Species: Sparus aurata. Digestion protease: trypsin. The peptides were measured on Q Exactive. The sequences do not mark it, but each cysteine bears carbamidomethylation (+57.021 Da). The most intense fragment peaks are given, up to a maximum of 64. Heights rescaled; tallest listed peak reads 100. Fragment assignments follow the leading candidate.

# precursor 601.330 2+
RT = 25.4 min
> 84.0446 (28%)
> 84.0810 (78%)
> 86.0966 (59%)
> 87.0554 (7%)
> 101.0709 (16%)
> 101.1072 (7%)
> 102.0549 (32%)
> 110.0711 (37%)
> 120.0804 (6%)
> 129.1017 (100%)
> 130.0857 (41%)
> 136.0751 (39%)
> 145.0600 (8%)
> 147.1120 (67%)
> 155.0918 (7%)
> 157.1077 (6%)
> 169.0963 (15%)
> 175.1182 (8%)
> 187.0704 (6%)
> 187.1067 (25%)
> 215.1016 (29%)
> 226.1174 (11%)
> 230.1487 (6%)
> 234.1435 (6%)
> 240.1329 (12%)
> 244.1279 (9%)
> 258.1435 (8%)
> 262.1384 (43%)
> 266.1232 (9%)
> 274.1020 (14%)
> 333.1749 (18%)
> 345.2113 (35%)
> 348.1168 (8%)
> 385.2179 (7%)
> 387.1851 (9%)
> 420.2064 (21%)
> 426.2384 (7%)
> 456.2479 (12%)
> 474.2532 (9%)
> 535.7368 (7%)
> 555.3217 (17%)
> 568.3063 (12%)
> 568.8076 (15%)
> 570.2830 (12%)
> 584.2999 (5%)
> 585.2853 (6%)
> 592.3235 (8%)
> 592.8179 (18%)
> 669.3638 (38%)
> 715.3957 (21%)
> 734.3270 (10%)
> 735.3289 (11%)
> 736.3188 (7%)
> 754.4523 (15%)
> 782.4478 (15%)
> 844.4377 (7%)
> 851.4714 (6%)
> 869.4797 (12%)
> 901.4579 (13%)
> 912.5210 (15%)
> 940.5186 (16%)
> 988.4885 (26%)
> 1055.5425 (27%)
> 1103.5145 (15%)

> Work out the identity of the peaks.
147.1120: y1 +K
262.1384: y2 +D
333.1749: y3 +A
420.2064: y4 +S
385.2179: b3 +RVE
555.3217: b5 +AV
669.3638: b6 +N
782.4478: b7 +L
869.4797: b8 +S
940.5186: b9 +A
1055.5425: b10 +D
129.1017: y1-H2O
130.0857: y1-NH3
244.1279: y2-H2O
258.1435: y5-H2O²⁺
851.4714: b8-H2O
426.2384: b8-H2O²⁺
754.4523: a7
912.5210: a9
592.3235: parent-H2O²⁺
592.8179: parent-NH3²⁺
274.1020: SAD internal
387.1851: LSAD internal
84.0446: imm E-H2O
84.0810: imm K-NH3
86.0966: imm L/I
87.0554: imm N
101.1072: imm K
102.0549: imm E

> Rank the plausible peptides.
* RVEAVNLSADK	almost certain, 99%

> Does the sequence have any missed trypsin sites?
The peptide has 1, after R1.